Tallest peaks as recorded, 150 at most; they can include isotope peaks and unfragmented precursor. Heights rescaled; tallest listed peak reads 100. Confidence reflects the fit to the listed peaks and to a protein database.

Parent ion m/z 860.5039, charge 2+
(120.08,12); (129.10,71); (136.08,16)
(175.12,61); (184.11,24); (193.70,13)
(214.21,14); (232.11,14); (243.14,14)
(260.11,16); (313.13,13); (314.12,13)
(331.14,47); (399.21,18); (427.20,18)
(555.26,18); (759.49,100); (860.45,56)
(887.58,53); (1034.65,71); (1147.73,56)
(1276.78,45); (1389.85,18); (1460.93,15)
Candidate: QMALELFKPFVIKR
Estimated probability: 0.99
Also possible: none found
Elemental formula: C82H134N20O18S | Error: +1.6 ppm | Cleavages seen: 8 of 13 | Measured neutral mass: 1718.993 Da
Identified fragments:
mz,ion
120.08,immonium F
175.12,y1
232.11,a2
243.14,internal-LE
260.11,b2
313.13,b3-H2O
314.12,b3-NH3
331.14,b3
427.20,b4-NH3
555.26,b5-H2O
759.49,y6
887.58,y7
1034.65,y8
1147.73,y9
1276.78,y10
1389.85,y11

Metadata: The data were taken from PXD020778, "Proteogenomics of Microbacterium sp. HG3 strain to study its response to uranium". Source organism: Microbacterium sp. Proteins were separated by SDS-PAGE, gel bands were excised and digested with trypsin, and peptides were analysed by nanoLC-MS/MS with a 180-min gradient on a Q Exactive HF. Experimental condition: strain: HG3. Enzymatic digestion was performed using trypsin. Acquisition was done on Q Exactive HF.